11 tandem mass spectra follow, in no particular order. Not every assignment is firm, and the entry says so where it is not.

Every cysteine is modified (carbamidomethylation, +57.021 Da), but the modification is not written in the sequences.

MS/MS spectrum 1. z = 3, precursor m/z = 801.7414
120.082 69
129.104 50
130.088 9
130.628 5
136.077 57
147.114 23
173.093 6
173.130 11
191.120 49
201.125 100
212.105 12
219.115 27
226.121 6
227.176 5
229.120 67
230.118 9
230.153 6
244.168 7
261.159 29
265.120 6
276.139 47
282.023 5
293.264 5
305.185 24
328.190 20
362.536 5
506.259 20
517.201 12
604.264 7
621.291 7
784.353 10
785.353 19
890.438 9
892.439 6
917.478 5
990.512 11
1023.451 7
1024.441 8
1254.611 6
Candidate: none found

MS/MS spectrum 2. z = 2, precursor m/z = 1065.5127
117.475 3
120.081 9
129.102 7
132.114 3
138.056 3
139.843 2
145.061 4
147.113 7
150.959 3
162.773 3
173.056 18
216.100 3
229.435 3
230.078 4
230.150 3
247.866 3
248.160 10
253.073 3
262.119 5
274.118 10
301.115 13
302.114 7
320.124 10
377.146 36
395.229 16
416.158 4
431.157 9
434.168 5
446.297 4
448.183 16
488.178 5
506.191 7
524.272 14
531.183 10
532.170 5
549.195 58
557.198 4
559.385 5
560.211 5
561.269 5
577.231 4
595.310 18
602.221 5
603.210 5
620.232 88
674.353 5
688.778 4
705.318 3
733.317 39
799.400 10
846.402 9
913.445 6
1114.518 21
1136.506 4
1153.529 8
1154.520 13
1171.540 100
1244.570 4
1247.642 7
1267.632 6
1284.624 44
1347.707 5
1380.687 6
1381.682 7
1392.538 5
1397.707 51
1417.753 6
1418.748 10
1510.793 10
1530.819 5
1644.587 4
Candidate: [+42.0106]-EFN[+0.9840]DAILIGSNNGFAEFTK
Posterior probability: 90%
Annotation: y1+ 147.113 | y2+ 248.160 | y3+ 395.229 | y4+ 524.272 | y5+ 595.310 | y7+ 799.400 | y8+ 913.445 | y10+ 1114.518 | y11+ 1171.540 | y12+ 1284.624 | y13+ 1397.707 | y14+ 1510.793 | y1-H2O+ 129.102 | y2-H2O+ 230.150 | y11-H2O+ 1153.529 | y11-NH3+ 1154.520 | y13-NH3+ 1380.687 | internal GS 145.061 | imm F 120.081 | y13-NH3+ isotope 1381.682

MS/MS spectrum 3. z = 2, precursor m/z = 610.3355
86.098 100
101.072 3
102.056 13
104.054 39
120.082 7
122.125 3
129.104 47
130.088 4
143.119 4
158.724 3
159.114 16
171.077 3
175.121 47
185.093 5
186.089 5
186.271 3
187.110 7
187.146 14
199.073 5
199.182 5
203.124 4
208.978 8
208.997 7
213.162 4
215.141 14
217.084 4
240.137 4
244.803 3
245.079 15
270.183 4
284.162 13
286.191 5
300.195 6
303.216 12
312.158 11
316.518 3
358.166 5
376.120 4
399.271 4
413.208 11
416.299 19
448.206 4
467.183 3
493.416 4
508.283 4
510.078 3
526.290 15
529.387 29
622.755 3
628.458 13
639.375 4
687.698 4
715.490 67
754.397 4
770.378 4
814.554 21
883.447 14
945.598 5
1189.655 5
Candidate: unknown

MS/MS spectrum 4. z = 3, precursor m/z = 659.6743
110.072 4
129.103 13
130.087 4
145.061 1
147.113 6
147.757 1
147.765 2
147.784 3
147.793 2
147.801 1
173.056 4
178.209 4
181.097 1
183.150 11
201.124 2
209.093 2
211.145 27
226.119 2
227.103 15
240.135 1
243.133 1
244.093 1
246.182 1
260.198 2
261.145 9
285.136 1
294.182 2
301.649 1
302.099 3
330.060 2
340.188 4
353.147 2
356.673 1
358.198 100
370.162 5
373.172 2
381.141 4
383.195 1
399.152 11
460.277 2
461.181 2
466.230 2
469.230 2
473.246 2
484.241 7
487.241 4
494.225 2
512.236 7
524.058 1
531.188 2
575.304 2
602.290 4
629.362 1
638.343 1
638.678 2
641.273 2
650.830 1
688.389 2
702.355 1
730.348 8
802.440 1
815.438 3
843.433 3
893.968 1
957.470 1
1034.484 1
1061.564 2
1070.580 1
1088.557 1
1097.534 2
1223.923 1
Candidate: unknown

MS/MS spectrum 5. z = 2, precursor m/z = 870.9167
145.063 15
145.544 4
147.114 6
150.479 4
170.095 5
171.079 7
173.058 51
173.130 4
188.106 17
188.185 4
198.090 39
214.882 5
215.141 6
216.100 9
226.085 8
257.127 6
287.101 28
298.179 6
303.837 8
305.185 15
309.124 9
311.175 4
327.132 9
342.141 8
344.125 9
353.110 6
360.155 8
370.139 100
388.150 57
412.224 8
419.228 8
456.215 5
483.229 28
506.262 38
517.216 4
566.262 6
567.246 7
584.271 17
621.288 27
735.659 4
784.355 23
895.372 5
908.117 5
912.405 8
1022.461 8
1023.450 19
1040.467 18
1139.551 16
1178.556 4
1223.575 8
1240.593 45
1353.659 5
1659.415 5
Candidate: [+42.0106]-EN[+0.9840]TITVQQYDSNGTK
Posterior probability: 90%
Annotation: y1+ 147.114 | y3+ 305.185 | y4+ 419.228 | y5+ 506.262 | y6+ 621.288 | y7+ 784.355 | y8+ 912.405 | y9+ 1040.467 | y10+ 1139.551 | y11+ 1240.593 | y12+ 1353.659 | y9-H2O+ 1022.461 | y9-NH3+ 1023.450 | y11-NH3+ 1223.575 | b5-H2O+ 584.271 | internal TI 215.141 | internal QQ 257.127 | internal SNGT 360.155

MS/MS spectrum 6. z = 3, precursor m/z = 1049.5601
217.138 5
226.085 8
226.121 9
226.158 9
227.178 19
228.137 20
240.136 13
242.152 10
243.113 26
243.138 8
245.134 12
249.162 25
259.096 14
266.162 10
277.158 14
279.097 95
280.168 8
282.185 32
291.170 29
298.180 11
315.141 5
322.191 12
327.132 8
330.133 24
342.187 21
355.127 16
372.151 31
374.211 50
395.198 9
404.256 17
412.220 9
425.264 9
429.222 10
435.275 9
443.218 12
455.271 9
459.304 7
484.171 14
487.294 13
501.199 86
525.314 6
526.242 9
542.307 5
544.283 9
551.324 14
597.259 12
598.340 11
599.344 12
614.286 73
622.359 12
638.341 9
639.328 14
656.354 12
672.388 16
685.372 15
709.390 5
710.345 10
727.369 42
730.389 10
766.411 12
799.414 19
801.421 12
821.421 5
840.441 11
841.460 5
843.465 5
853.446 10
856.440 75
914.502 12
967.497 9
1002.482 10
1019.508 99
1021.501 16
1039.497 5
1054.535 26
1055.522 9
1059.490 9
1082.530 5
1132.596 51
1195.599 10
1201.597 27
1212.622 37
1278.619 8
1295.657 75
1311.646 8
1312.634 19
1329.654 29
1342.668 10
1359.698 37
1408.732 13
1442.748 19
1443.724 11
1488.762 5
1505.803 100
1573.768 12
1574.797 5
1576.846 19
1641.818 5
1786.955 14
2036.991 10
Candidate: [+42.0106]-Q[+0.9840]AEEIIIEKDFPIAPIYIYGNSYLFR isolated at M+1
Posterior probability: 90%
Annotation: y2+ 322.191 | y3+ 435.275 | y4+ 598.340 | y5+ 685.372 | y6+ 799.414 | y7+ 856.440 | y8+ 1019.508 | y9+ 1132.596 | y10+ 1295.657 | y11+ 1408.732 | y12+ 1505.803 | y13+ 1576.846 | y15+ 1786.955 | y16++ 967.497 | b3+ 372.151 | b4+ 501.199 | b5+ 614.286 | b6+ 727.369 | b7+ 840.441 | b10+ 1212.622 | b11+ 1359.698 | y4-NH3++ 291.170 | y8-NH3+ 1002.482 | y10-NH3+ 1278.619 | y10-H2O++ 639.328 | y12-NH3+ 1488.762 | y20-NH3++ 1201.597 | y24-NH3++ 1443.724 | b3-NH3+ 355.127 | b4-NH3+ 484.171 | b5-NH3+ 597.259 | b6-NH3+ 710.345 | b10-NH3+ 1195.599 | b11-NH3+ 1342.668 | internal FP-CO 217.138 | internal II 227.178 | internal EI 243.138 | internal FP 245.134 | internal IY-CO 249.162 | internal EE 259.096 | internal IY 277.158 | internal PIA 282.185 | internal AEE 330.133 | internal PIY 374.211 | internal AEEI 443.218 | internal PIYI 487.294 | y4+ isotope 599.344

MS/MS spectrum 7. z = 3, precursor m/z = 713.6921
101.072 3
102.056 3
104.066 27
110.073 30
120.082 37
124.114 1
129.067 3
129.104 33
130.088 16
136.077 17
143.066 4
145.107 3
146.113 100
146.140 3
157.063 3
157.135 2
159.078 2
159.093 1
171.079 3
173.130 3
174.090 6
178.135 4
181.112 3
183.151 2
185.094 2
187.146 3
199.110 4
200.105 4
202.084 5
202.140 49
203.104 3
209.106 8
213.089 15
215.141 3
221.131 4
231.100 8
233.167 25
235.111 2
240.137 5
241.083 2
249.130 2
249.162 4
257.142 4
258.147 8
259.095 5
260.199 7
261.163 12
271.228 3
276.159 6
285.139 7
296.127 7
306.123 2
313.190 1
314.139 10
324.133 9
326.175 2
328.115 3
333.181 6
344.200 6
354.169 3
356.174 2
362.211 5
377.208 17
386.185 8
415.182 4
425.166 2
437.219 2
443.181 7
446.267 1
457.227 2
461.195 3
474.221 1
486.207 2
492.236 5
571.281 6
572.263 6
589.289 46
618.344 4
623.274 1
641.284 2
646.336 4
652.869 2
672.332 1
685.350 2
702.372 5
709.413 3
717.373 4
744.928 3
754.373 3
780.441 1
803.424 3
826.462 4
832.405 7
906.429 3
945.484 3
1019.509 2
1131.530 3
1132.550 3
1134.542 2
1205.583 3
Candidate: unassigned

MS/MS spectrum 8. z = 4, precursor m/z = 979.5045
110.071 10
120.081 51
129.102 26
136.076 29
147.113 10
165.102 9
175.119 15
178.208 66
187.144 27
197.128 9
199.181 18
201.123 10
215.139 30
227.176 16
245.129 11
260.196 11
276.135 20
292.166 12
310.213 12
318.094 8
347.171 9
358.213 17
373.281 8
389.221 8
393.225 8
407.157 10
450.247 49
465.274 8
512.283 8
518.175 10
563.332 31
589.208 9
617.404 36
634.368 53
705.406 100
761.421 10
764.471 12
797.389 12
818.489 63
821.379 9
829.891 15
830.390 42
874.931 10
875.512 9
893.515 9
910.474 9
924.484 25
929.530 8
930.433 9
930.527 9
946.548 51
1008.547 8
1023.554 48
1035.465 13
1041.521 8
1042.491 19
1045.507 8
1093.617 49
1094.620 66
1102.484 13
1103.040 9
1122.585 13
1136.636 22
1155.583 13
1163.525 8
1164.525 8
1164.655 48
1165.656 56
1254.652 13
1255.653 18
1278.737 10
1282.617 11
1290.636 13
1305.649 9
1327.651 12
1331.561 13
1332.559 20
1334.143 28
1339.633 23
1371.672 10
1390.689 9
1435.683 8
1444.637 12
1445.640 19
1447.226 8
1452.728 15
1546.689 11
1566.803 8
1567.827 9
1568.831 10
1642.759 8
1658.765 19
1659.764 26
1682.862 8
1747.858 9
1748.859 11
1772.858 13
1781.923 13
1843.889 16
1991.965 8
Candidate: none found

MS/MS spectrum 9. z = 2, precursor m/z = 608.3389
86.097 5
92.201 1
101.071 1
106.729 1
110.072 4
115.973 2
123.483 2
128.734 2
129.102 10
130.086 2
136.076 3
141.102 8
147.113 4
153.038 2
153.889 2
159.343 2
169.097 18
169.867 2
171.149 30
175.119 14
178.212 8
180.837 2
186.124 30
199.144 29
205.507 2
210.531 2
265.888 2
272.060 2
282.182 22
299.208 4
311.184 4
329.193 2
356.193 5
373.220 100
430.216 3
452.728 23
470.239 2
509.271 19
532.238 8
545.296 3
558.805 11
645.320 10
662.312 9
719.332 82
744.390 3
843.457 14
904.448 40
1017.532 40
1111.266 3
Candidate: not identified

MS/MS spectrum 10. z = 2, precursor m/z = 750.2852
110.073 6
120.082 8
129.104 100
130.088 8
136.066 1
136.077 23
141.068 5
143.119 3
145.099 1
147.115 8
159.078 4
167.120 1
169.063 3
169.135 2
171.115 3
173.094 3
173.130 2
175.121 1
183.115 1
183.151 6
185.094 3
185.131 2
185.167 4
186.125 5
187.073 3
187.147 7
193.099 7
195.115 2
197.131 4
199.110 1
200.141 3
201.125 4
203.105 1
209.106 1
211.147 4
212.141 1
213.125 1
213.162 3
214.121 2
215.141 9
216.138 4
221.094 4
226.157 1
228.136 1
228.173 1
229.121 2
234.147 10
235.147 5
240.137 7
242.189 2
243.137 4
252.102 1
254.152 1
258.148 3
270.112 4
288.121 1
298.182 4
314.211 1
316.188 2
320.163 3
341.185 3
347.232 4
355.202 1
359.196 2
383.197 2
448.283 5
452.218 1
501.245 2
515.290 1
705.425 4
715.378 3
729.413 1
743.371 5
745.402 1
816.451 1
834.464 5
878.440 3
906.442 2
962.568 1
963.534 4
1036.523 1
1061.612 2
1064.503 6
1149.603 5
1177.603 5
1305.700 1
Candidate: unidentified

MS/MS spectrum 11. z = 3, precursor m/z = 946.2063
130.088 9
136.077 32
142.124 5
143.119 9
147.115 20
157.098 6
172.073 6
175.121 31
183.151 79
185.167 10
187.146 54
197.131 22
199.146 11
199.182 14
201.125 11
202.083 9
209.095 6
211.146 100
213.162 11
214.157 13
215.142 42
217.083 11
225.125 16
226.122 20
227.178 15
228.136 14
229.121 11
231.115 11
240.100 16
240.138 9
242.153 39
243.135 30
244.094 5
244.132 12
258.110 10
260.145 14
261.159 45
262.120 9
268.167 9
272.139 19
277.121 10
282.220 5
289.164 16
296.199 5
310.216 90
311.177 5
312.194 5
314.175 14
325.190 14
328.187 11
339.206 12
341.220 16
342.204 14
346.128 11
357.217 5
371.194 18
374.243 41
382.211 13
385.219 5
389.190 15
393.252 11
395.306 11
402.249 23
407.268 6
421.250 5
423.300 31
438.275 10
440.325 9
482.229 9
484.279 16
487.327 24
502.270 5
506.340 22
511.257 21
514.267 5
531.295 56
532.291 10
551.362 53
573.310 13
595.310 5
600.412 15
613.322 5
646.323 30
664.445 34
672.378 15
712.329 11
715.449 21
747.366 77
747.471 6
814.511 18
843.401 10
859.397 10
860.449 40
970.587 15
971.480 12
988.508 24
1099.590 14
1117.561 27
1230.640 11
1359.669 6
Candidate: no peptide assigned

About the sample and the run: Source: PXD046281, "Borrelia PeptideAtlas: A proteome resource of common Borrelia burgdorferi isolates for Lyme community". The sample comes from Borreliella burgdorferi. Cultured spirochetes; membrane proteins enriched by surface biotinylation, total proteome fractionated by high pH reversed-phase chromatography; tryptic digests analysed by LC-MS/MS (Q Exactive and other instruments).